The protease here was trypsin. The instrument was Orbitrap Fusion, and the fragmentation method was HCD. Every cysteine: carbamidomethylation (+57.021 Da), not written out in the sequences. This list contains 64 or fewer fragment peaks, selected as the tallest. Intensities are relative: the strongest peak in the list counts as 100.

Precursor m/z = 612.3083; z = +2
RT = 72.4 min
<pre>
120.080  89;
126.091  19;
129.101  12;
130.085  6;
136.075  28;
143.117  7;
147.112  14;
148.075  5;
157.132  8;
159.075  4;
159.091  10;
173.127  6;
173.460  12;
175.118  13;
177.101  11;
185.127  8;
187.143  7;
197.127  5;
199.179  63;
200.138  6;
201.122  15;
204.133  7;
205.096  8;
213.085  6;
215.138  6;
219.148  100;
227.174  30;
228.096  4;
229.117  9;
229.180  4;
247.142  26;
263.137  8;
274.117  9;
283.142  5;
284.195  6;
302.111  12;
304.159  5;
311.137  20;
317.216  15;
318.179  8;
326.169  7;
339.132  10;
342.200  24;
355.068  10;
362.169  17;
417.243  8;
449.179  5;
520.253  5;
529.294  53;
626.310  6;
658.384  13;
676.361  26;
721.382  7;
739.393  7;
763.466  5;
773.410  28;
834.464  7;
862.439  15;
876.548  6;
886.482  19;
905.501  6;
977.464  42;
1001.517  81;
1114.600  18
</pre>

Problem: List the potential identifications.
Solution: FVDWFPDLGK
ID confidence: 99%

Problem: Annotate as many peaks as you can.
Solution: 147.112: y1; 204.133: y2; 317.216: y3; 529.294: y5; 676.361: y6; 862.439: y7; 977.464: y8; 247.142: b2; 362.169: b3; 129.101: y1-H2O; 130.085: y1-NH3; 219.148: a2; 326.169: int(PDL); 449.179: int(DWF); 120.080: imm(F); 159.091: imm(W)

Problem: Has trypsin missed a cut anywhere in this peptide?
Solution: The peptide contains none.